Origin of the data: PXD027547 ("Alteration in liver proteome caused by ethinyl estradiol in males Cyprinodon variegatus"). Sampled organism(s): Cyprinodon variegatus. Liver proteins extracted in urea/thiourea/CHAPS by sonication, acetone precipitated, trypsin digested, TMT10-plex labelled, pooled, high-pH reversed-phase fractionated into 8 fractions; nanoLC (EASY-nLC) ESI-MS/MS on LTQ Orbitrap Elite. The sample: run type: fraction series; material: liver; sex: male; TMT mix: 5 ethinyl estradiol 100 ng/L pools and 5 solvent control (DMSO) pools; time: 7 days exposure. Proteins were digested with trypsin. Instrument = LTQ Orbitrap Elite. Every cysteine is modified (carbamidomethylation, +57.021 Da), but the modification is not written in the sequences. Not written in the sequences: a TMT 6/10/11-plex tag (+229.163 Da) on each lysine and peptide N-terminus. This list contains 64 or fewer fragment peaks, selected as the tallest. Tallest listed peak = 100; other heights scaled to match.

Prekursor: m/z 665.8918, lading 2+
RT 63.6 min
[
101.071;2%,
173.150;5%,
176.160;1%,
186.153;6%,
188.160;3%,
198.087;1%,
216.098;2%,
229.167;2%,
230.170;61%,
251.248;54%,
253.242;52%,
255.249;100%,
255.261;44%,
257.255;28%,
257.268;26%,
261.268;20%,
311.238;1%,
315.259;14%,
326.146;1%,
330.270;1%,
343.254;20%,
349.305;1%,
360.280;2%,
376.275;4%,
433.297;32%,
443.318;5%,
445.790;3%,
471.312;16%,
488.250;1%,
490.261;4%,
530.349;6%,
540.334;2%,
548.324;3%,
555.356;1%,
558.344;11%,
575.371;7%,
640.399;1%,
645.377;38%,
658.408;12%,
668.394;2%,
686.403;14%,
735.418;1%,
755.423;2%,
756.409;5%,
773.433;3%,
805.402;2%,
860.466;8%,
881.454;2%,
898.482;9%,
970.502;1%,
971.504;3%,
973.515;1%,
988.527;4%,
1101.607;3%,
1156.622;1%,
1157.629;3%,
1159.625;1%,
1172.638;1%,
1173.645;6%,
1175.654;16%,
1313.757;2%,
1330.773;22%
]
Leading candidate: LQSQPDGK
P(correct): 99%
Other contenders: none
Modified residues: only the fixed ones; Formula: C52[13C]8H101N13[15N]2O18; Precursor mass error: +2.4 ppm; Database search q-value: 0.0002; Precursor neutral mass: 1329.769 Da
Fragment annotation:
[
101.071;2% imm(Q),
173.150;5% ?,
176.160;1% ?,
186.153;6% ?,
188.160;3% ?,
198.087;1% ?,
216.098;2% ?,
229.167;2% ?,
230.170;61% tag ion,
251.248;54% ?,
253.242;52% ?,
255.249;100% ?,
255.261;44% ?,
257.255;28% ?,
257.268;26% ?,
261.268;20% ?,
311.238;1% ?,
315.259;14% a1,
326.146;1% ?,
330.270;1% ?,
343.254;20% b1,
349.305;1% ?,
360.280;2% ?,
376.275;4% y1,
433.297;32% y2,
443.318;5% a2,
445.790;3% ?,
471.312;16% b2,
488.250;1% ?,
490.261;4% ?,
530.349;6% a3,
540.334;2% b3-H2O,
548.324;3% y3,
555.356;1% ?,
558.344;11% b3,
575.371;7% ?,
640.399;1% ?,
645.377;38% y4,
658.408;12% a4,
668.394;2% b4-H2O,
686.403;14% b4,
735.418;1% ?,
755.423;2% y5-H2O,
756.409;5% y5-NH3,
773.433;3% y5,
805.402;2% ?,
860.466;8% y6,
881.454;2% b6-NH3,
898.482;9% b6,
970.502;1% ?,
971.504;3% y7-NH3,
973.515;1% ?,
988.527;4% y7,
1101.607;3% ?,
1156.622;1% ?,
1157.629;3% ?,
1159.625;1% ?,
1172.638;1% ?,
1173.645;6% ?,
1175.654;16% ?,
1313.757;2% ?,
1330.773;22% p
]